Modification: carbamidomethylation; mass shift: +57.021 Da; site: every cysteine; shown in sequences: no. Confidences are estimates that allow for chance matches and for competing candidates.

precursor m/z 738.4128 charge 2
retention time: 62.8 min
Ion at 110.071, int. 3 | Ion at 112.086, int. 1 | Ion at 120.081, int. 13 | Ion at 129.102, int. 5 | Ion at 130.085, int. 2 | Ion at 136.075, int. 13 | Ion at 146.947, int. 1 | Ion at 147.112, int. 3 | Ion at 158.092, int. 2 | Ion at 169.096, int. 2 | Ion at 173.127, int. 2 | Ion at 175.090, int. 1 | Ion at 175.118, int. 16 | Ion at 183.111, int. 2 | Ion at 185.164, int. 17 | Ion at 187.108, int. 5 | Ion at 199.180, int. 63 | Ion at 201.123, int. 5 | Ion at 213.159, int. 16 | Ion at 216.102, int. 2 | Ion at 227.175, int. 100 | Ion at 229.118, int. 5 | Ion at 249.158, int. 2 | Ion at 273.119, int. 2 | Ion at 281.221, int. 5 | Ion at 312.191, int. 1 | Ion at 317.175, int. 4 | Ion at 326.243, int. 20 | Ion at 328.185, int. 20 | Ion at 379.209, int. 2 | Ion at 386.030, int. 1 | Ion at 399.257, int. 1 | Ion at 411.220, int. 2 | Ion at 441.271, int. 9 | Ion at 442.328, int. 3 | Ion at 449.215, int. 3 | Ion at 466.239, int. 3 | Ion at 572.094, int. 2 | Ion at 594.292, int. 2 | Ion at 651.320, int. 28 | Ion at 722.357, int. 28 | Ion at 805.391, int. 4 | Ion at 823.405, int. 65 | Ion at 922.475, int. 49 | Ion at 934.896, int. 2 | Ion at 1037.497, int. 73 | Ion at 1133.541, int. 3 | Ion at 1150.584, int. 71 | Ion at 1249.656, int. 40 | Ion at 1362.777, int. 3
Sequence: ILVLDVTAGQSGFR
Posterior probability: 0.99
Alternatives: none in contention
Mods: none | Precursor error: -2.3 ppm | Matched intensity: 91% | Cleavages seen: 11 of 13 | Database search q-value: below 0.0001
Annotation: 175.118 = y1 +R | 379.209 = y3 +GF | 466.239 = y4 +S | 594.292 = y5 +Q | 651.320 = y6 +G | 722.357 = y7 +A | 823.405 = y8 +T | 922.475 = y9 +V | 1037.497 = y10 +D | 1150.584 = y11 +L | 1249.656 = y12 +V | 227.175 = b2 +IL | 326.243 = b3 +V | 158.092 = y1-NH3 | 449.215 = y4-NH3 | 805.391 = y8-H2O | 199.180 = a2 | 173.127 = int. VT-CO | 183.111 = int. VT-H2O | 185.164 = int. LV-CO | 201.123 = int. VT | 213.159 = int. LV | 229.118 = int. LD | 273.119 = int. GQS | 328.185 = int. VLD | 441.271 = int. LVLD | 112.086 = imm(R-NH3) | 120.081 = imm(F)

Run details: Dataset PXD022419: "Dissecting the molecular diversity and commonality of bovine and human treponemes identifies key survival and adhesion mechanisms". Sample conditions: material: cell pellet. The protease used was trypsin. Spectrometer: Q Exactive.